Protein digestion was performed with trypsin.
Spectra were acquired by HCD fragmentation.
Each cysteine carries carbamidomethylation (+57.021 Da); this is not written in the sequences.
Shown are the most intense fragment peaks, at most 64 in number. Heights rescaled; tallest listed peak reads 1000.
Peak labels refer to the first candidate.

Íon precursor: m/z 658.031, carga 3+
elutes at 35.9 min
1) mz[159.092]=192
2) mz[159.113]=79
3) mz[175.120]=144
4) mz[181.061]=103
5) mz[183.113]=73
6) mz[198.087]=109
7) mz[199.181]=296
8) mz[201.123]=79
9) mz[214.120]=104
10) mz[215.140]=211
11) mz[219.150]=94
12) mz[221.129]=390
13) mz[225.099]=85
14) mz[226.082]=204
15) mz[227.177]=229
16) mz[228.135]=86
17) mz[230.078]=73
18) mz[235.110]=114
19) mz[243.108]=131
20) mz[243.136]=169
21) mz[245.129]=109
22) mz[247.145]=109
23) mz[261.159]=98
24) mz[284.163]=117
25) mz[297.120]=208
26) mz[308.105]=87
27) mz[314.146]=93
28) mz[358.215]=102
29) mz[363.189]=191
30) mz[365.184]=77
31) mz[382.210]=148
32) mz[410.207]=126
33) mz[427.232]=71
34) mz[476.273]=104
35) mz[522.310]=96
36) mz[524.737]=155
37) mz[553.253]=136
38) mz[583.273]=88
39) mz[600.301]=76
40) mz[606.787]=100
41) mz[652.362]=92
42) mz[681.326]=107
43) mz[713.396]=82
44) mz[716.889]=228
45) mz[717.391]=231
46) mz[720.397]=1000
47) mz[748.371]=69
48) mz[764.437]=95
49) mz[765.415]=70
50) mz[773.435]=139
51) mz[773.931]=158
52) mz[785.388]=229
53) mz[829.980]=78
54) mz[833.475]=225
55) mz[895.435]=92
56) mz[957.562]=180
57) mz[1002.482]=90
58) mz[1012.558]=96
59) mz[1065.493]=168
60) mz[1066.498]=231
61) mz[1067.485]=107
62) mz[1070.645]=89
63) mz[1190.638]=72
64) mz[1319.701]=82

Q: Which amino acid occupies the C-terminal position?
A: Lysine (K).

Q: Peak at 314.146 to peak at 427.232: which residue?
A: Delta = 113.086; match: leucine or isoleucine (L/I) (residue mass 113.084).

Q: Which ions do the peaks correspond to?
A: 225.099 (b2-18); 226.082 (b2-17); 243.108 (b2); 297.120 (b3-17); 314.146 (b3); 358.215 (int. IPF); 363.189 (y3); 410.207 (b4-17); 427.232 (b4); 476.273 (y4); 522.310 (b5-18); 652.362 (p-17(3+)); 716.889 (y12(2+)); 717.391 (y12(2+) M+1); 720.397 (y6); 764.437 (b7-18); 765.415 (b7-17); 773.435 (y13(2+)); 773.931 (y13(2+) M+1); 829.980 (y14(2+)); 833.475 (y7); 1190.638 (y10); 1319.701 (y11)

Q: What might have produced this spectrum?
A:
1. QNALIIEDNKIPFLSEK, very high, 99%

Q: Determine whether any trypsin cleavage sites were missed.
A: The peptide has 1, after K10.